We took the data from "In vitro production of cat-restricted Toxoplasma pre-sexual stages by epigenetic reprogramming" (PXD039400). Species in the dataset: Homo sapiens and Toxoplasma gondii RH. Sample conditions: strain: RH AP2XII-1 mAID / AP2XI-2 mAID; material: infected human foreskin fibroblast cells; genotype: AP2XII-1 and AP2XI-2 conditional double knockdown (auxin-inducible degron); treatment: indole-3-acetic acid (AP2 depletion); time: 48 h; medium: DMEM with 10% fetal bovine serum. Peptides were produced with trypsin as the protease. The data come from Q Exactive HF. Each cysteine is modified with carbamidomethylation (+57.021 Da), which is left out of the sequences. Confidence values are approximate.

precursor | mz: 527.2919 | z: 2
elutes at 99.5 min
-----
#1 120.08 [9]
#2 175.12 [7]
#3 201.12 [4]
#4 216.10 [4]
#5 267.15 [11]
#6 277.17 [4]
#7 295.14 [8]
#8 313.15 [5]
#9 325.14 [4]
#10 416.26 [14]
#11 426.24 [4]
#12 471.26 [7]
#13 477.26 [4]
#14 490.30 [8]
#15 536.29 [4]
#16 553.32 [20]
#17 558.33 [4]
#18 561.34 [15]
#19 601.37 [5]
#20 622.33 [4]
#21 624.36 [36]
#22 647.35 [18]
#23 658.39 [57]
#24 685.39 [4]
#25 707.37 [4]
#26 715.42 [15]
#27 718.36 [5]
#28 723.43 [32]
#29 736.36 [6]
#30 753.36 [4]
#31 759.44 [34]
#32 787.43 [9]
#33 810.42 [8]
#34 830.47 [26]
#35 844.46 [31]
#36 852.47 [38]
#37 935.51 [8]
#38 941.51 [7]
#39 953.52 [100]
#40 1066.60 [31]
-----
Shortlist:
1. FFTPATLTR [high, 99%]
Modified residues: none
Calculated monoisotopic mass: 1052.5655 Da
Organism: Toxoplasma gondii
Order not shown by the fragments: T6-T8
Annotated peaks: 120.08 is immonium F, 175.12 is y1+, 267.15 is a2+, 295.14 is b2+, 490.30 is y4+, 561.34 is y5+, 658.39 is y6+, 759.44 is y7+